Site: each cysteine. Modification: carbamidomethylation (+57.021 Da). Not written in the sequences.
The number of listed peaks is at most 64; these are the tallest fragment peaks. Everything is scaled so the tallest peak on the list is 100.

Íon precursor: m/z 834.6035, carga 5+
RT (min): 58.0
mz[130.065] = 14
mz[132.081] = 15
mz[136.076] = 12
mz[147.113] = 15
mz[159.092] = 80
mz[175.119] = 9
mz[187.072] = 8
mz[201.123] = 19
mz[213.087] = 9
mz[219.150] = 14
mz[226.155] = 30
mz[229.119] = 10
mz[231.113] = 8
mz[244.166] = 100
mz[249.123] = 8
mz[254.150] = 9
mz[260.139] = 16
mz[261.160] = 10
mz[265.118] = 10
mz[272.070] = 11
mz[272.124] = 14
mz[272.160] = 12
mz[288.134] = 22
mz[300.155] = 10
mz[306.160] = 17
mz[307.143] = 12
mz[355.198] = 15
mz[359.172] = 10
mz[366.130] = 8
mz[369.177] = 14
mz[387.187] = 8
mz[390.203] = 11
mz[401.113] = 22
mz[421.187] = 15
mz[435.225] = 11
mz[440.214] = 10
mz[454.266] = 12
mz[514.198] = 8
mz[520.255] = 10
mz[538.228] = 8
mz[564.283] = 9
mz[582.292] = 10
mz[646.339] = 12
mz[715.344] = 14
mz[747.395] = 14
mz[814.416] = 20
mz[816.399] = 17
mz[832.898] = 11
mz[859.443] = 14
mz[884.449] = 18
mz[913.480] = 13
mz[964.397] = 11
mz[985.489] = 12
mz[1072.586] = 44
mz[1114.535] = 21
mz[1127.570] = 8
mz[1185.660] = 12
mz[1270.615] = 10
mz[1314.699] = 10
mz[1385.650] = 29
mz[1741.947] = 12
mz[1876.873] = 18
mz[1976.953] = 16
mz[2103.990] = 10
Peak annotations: 147.113 y1 +K | 244.166 y2 +P | 646.339 y6 | 747.395 y7 +T | 884.449 y8 +H | 985.489 y9 +T | 1114.535 y10 +E | 1270.615 y12 +GV | 1385.650 y13 +D | 816.399 y15^2+ +FV | 226.155 b2 +KP | 355.198 b3 +E | 454.266 b4 +V | 715.344 b6 +TC | 814.416 b7 +V | 913.480 b8 +V | 1127.570 b10 +VD | 832.898 b15^2+ | 1876.873 b17 +PD | 2103.990 b19 +VQ | 229.119 y4-17^2+ | 201.123 internal VT | 213.087 internal DP | 231.113 internal FT-18 | 249.123 internal FT | 260.139 internal TW-28 | 272.124 internal VDG | 288.134 internal TW | 359.172 internal CVV | 387.187 internal GVET | 440.214 internal PDVQ | 159.092 W immonium
Likeliest peptide: KPEVTCVVVDLGHDDPDVQFTWFVDGVETHTATTEPK
Est. probability: 0.99
Alternative assignments: none
Calculated monoisotopic mass: 4167.9735 Da | Bonds covered: 20 of 36 | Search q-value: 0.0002 | Order not fixed by the main ion series: K1-P2, T5-C6, V9-D10, L11-D15, P16-D17, V18-Q19, F20-W22, F23-V24, G26-V27, A32-E35

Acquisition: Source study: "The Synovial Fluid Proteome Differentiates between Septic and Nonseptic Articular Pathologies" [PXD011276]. Taxon: Equus caballus. Sample details: material: synovial fluid; health: osteochondrosis; extract: ProteoMiner low-abundance protein enrichment, on-bead tryptic digest. The proteins underwent trypsin digestion. Instrument used: Q Exactive.